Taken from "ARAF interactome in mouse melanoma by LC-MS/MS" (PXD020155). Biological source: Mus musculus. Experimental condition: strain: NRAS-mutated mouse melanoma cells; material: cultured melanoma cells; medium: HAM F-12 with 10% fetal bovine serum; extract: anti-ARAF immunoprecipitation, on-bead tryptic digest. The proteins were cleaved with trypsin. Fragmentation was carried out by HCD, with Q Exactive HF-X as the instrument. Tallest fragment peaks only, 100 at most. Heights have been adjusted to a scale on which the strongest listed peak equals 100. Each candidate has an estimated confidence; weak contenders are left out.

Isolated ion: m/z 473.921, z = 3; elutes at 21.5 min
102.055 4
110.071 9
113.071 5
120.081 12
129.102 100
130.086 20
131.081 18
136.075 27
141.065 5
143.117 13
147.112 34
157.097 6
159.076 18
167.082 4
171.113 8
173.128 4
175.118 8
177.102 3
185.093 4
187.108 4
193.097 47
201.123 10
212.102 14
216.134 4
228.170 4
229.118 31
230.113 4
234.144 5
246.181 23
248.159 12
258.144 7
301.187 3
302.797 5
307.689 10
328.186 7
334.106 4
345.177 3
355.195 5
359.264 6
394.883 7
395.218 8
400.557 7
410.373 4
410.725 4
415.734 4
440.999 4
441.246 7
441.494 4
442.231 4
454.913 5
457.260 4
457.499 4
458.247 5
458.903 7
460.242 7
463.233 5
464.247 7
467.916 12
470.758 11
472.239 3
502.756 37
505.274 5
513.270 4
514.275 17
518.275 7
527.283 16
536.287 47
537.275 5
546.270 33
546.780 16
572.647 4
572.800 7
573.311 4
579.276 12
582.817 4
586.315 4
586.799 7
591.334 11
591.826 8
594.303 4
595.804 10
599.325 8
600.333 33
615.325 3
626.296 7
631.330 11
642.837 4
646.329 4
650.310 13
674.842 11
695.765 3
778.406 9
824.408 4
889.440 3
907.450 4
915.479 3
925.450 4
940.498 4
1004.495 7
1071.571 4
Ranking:
#1 GYKGVTSRWHTK | 0.98
Mods: none
Molecular formula: C64H98N20O17
Calculated mass: 1418.7419 Da
Protein: Large ribosomal subunit protein uL3 (Rpl3, P27659)
Organism: Mus musculus
Measured neutral mass: 1418.741 Da
Order not fixed by the main ion series: G4-V5, T6-W9
Assigned peaks:
immonium H	110.071
y1-H2O	129.102
y1-NH3	130.086
immonium Y	136.075
y1	147.112
a2	193.097
y2	248.159
int. GVT	258.144
int. GVTS	345.177
y5-H2O++	355.195
y10+++	400.557
y11+++	454.913
y7++	458.247
prec-H2O+++	467.916
b5	505.274
b9++	518.275
y9-H2O++	527.283
y9++	536.287
b10++	586.799
y10-H2O++	591.334
y10-NH3++	591.826
y10++	600.333
y7	915.479
y9	1071.571
Another precursor seems to contribute: ASAVSPEKAPM[Oxidation]TSK/3 at m/z 473.91, with b2 159.076, b3 230.113, y2 234.144, y5 579.276, y7 778.406, y8 907.450